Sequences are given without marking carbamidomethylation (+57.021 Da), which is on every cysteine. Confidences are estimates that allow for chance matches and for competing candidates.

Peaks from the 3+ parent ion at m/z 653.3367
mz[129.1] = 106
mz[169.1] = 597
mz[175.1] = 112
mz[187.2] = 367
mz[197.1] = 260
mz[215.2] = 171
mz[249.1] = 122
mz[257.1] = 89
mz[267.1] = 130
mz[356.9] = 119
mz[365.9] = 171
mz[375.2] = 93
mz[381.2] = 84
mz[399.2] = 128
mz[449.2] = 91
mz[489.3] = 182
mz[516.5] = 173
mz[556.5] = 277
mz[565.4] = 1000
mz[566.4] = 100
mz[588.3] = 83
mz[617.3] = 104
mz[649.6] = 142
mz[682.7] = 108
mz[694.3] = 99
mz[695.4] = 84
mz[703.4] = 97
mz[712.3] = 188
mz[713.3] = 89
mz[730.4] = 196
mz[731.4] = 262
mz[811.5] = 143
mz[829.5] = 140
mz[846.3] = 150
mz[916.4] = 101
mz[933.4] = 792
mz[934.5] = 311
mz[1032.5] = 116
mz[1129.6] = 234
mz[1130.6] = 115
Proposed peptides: {"TLTTQQGVPVSDNQNSLR": "99%"}
Modified residues: none | Monoisotopic mass: 1956.9865 Da | Precursor error: +0.9 ppm | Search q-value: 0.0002 | Source protein: Catalase (N4G62_00010, A0ABU5LKE7) | Position in protein: 53-70 | Observed mass: 1956.988 Da | Residues whose order the peaks leave open: T1-L2, T3-G7, S16-L17
Labelled peaks: {"y1": 175.1, "a2": 187.2, "b2-18": 197.1, "b2": 215.2, "y3": 375.2, "b4-18": 399.2, "y4": 489.3, "y10(2+)": 565.4, "y5": 617.3, "b7-18": 712.3, "b7": 730.4, "y6": 731.4, "b8-18": 811.5, "b8": 829.5, "y7": 846.3, "y8-17": 916.4, "y8": 933.4, "y8 iso1": 934.5, "y9": 1032.5, "y10": 1129.6, "y10 iso1": 1130.6}

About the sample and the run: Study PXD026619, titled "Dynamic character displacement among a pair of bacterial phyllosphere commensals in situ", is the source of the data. Organisms in this study: Rhizobium sp. Leaf68 and Sphingomonas sp. Leaf257. The sample was digested using trypsin. Fragment spectra were generated by HCD and measured on Orbitrap Fusion. Fragment masses are of low resolution, good to about 0.5 m/z.